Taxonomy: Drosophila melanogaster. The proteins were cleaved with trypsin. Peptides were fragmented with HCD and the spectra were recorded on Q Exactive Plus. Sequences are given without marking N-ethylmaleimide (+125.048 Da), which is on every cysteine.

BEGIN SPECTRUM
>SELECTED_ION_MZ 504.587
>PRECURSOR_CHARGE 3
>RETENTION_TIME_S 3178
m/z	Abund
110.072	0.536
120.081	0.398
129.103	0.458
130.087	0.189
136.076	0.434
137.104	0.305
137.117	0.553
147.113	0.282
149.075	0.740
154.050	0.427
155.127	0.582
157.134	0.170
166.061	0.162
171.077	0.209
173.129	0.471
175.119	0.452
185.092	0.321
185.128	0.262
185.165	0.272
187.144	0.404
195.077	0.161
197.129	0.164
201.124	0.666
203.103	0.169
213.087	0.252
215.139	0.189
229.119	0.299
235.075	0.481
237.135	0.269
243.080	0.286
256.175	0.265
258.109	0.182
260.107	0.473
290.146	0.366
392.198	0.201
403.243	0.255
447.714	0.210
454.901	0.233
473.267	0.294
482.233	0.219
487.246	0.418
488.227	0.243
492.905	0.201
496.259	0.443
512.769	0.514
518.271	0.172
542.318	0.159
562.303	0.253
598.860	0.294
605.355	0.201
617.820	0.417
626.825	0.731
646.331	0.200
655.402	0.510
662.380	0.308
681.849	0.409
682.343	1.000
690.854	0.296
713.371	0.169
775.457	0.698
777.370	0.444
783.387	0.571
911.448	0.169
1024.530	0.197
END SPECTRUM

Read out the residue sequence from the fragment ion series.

A neutral mass of 1510.739 Da follows from the precursor at m/z 504.587 with charge 3+.

y fragments, read from the C-terminus, starting with one water and one proton (19.018):
y1 155.127: +136.109 = K(+8.01)
y2 256.175: +101.048 = T
y3 403.243: +147.068 = F
y4 518.271: +115.028 = D
y5 646.331: +128.060 = Q
y6 783.387: +137.056 = H
y7 911.448: +128.061 = Q
y8 1024.530: +113.082 = L/I
Remaining mass between the last y ion and MH+: 487.22 = an open gap

Result: [487.22]LQHQDFTK[Label:13C(6)15N(2)], incomplete where a mass is shown. Mass does not tell L from I, so L stands for either.

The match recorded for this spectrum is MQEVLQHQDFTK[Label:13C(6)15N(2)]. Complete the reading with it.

487.22: MQEV, 487.210 by calculation
Peptide mass: 1510.733 Da (calculated).

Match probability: 0.99
Fragment matches:
mz,ion
110.072,immonium H
120.081,immonium F
137.117,y1-H2O
155.127,y1
243.080,b2-NH3
256.175,y2
260.107,b2
392.198,y6++
403.243,y3
447.714,y7-NH3++
512.769,y8++
518.271,y4
562.303,y9++
617.820,y10-H2O++
626.825,y10++
646.331,y5
681.849,y11-H2O++
682.343,y11-NH3++
690.854,y11++
783.387,y6
911.448,y7
1024.530,y8